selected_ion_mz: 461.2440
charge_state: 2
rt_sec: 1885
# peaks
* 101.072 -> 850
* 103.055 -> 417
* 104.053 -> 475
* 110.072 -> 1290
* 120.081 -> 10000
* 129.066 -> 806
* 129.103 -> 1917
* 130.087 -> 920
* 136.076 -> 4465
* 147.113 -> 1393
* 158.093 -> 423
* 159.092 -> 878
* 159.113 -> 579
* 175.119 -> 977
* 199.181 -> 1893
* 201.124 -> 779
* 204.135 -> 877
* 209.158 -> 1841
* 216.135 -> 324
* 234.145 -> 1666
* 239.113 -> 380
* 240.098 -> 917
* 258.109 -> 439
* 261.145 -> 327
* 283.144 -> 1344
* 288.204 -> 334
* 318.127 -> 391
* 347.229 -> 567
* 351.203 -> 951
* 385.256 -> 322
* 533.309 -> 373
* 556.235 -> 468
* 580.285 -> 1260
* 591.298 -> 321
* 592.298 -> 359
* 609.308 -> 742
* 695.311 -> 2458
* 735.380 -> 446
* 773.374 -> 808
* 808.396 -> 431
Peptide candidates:
* LLDSGFNR (prob. 98%)
Modifications: none | Formula: C40H64N12O13 | Calculated mass: 920.4716 Da | Share of listed intensity explained: 38% | Bond coverage: 4 of 7 | Observed mass: 920.473 Da | Stretches of unproven order: S4-N7
Peak identities: {"120.081": "F immonium", "158.093": "y1-NH3", "175.119": "y1", "199.181": "a2", "580.285": "y5", "695.311": "y6", "808.396": "y7"}

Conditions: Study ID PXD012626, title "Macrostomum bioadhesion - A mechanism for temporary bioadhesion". Sample organism: Macrostomum lignano. The sample: strain: DV1; material: tail tissue; extract: deglycosylated. Enzyme: trypsin. The instrument was Q Exactive, and the fragmentation method was HCD.